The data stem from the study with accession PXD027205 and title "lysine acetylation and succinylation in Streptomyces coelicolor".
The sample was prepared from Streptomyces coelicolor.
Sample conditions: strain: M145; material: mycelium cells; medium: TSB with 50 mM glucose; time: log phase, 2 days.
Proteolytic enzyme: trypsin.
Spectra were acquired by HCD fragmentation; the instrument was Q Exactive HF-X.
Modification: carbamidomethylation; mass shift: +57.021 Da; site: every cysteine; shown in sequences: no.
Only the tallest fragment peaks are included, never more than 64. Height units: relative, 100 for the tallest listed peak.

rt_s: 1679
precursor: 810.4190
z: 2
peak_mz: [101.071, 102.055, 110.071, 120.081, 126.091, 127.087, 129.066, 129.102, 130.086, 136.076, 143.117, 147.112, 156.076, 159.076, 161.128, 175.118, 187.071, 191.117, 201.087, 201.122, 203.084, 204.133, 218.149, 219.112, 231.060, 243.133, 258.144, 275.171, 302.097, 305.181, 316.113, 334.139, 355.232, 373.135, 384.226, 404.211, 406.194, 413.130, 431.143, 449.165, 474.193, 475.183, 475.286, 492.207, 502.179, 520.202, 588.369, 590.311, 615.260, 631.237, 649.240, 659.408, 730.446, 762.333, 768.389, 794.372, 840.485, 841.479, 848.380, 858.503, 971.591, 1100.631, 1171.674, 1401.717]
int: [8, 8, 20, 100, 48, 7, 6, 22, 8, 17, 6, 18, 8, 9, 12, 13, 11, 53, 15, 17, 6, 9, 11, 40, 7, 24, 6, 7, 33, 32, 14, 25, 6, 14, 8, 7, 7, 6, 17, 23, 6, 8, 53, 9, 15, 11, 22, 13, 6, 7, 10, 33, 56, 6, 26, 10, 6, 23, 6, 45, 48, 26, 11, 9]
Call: FADDAELQAAIK[Acetyl]SAK
Conf.: almost certain, 99%
Modifications: acetylation on K12
Precursor error: +2.0 ppm
Matched intensity: 82%
Bonds covered: 13 of 14
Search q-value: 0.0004
Measured neutral mass: 1618.823 Da
Residues the ladder does not order: F1-A2
Assigned peaks: y1 147.112, y2 218.149, y3 305.181, y4 475.286, y5 588.369, y6 659.408, y7 730.446, y8 858.503, y9 971.591, y10 1100.631, y11 1171.674, y13 1401.717, b2 219.112, b3 334.139, b4 449.165, b5 520.202, b6 649.240, b7 762.333, y1-H2O 129.102, y1-NH3 130.086, y2-NH3 201.122, y8-H2O 840.485, y8-NH3 841.479, b6-H2O 631.237, a2 191.117, a5 492.207, internal-SA 159.076, internal-AD 187.071, internal-AE 201.087, internal-DD 231.060, internal-EL 243.133, internal-K[Acetyl]S 258.144, internal-ADD 302.097, internal-DAE 316.113, internal-AIK[Acetyl] 355.232, internal-ADDA 373.135, internal-LQAA 384.226, internal-DDAE 431.143, imm(Q) 101.071, imm(E) 102.055, imm(F) 120.081, imm(K(ac)-NH3) 126.091, imm(K(ac)) 143.117